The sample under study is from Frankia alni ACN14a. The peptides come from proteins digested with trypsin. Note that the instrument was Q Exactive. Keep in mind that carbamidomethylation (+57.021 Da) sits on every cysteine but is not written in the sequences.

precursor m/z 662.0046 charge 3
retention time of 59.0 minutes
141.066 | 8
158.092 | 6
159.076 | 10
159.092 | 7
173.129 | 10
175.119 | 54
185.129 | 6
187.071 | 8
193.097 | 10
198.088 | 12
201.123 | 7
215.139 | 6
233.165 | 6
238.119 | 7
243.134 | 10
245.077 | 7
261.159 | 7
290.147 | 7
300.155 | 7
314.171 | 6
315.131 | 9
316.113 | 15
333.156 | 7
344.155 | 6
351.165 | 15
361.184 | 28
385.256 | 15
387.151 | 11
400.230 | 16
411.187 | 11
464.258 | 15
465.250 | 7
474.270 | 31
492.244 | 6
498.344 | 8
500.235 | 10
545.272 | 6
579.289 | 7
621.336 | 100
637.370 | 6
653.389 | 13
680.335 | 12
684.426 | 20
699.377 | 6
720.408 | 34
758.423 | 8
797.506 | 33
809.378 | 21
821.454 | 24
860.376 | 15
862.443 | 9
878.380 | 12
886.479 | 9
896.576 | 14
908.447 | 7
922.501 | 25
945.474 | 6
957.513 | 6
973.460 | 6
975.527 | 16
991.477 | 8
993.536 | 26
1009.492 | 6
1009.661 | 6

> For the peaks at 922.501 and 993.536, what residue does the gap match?
A residue mass of 71.037, that of alanine (A), matches the observed gap of 71.035.

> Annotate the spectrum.
y1 +R	175.119
y2 +D	290.147
y3 +A	361.184
y4 +L	474.270
y5 +F	621.336
y6 +V	720.408
y7 +T	821.454
y8 +T	922.501
y9 +A	993.536
b2 +GT	159.076
b5 +GYL	492.244
b9	878.380
b10 +I	991.477
y1-NH3	158.092
y3-NH3	344.155
y9-H2O	975.527
b2-H2O	141.066
b3-H2O	198.088
b6-H2O	545.272
b9-H2O	860.376
b10-H2O	973.460
int TV-CO	173.129
int LA	185.129
int AD	187.071
int TV	201.123
int FL-CO	233.165
int DE	245.077
int FL	261.159
int LAD	300.155
int ADE	316.113
int ADEA	387.151

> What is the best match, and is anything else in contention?
GTGYLADEAIATTVFLADR (99%)
Probably mixed in: IEAFLDPGSFVETDAFAR, 3+, precursor 662.33. Ions: b2 243.134, b3 314.171, y5 579.289, y6 680.335, y7 809.378, y8 908.447